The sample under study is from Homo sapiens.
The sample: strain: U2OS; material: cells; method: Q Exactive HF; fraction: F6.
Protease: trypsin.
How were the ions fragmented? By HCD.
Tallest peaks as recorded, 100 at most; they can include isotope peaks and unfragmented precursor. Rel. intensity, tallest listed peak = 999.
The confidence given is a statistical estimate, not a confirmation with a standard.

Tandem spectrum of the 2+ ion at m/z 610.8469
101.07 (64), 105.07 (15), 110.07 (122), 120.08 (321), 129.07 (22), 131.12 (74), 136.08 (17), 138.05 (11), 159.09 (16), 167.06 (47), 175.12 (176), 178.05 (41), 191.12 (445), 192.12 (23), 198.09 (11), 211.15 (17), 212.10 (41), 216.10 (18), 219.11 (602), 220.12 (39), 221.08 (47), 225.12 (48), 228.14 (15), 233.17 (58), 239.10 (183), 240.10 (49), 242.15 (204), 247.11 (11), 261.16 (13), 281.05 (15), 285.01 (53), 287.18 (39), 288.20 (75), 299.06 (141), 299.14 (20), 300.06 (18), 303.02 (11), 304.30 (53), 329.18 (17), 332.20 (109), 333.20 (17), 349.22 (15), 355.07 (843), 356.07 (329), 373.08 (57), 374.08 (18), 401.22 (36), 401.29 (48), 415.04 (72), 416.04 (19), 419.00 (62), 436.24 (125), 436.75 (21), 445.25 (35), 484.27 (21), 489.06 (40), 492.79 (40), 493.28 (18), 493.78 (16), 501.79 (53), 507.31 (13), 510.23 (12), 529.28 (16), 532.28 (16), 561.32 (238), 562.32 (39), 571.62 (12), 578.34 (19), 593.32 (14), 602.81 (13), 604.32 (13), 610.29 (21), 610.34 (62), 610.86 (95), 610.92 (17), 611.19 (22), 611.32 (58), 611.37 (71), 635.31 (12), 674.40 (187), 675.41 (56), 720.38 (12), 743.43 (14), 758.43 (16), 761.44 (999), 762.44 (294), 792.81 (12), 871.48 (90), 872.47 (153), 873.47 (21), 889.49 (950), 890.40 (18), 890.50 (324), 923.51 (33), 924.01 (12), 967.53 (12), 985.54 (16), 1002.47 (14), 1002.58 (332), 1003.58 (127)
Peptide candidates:
1. AFIQSIC(cam)LIR (0.99)
Mods: carbamidomethylation on C7 | Molecular formula: C55H93N15O14S | Theoretical neutral mass: 1219.6747 Da | Precursor error: +3.7 ppm | Share of listed intensity explained: 66% | Protein: Zinc finger protein 502 (ZNF502, Q8TBZ5) | Organism: Homo sapiens | Measured neutral mass: 1219.679 Da | Order taken from the database: A1-F2
Matched peaks: 101.07 is imm Q, 120.08 is imm F, 175.12 is y1, 191.12 is a2, 192.12 is a2+i, 198.09 is int. QS-H2O, 216.10 is int. QS, 219.11 is b2, 220.12 is b2+i, 233.17 is int. FI-CO, 242.15 is int. IQ, 261.16 is int. FI, 288.20 is y2, 329.18 is int. IQS, 332.20 is b3, 333.20 is b3+i, 401.29 is y3, 436.24 is y7-H2O^2, 436.75 is y7-H2O^2+i, 445.25 is y7^2, 492.79 is y8-H2O^2, 493.28 is y8-H2O^2+i, 501.79 is y8^2, 529.28 is b5-H2O, 561.32 is y4, 562.32 is y4+i, 674.40 is y5, 675.41 is y5+i, 743.43 is y6-H2O, 761.44 is y6, 762.44 is y6+i, 871.48 is y7-H2O, 872.47 is y7-NH3, 873.47 is y7-NH3+i, 889.49 is y7, 890.50 is y7+i, 1002.58 is y8, 1003.58 is y8+i